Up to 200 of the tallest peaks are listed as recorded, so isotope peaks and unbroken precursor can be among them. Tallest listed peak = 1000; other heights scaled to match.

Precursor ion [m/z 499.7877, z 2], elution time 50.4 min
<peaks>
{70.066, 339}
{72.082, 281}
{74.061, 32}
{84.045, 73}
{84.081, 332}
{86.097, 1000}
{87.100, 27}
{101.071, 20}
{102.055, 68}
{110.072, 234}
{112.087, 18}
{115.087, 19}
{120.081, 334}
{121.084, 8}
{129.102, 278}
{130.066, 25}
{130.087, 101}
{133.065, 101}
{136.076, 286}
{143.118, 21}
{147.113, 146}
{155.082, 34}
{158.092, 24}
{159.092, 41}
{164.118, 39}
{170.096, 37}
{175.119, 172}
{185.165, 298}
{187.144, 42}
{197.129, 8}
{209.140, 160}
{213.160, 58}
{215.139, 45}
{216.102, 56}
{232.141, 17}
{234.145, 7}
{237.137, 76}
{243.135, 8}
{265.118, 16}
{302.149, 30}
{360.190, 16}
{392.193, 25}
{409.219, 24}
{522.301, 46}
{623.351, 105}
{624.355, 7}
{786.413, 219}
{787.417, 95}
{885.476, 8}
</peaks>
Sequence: LVYTIYAR (99%)
Modifications: none; Calculated mass: 997.5597 Da; Matched intensity: 52%; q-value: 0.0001; Neutral mass: 997.561 Da; Residues whose order the peaks leave open: Y6-A7
Peak assignments: 72.082 (V immonium); 74.061 (T immonium); 86.097 (L/I immonium); 87.100 (L/I immonium isotope); 112.087 (R-NH3 immonium); 136.076 (Y immonium); 158.092 (y1-NH3); 175.119 (y1); 185.165 (a2); 187.144 (int(TI-CO)); 197.129 (int(TI-H2O)); 213.160 (b2); 215.139 (int(TI)); 265.118 (int(YT)); 392.193 (y3-NH3); 409.219 (y3); 522.301 (y4); 623.351 (y5); 624.355 (y5 isotope); 786.413 (y6); 787.417 (y6 isotope); 885.476 (y7)

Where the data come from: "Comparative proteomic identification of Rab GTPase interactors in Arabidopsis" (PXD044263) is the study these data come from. Source species: Arabidopsis thaliana. Sample details: strain: Col-0; material: roots; treatment: naphthyl acetic acid; dose: 5 µM; time: 3 days after treatment (17 days growth); medium: 0.3x Murashige and Skoog, 1% sucrose, liquid; extract: anti-GFP co-immunoprecipitation of crosslinked microsomes. enzyme=trypsin. Instrument for these spectra: Q Exactive.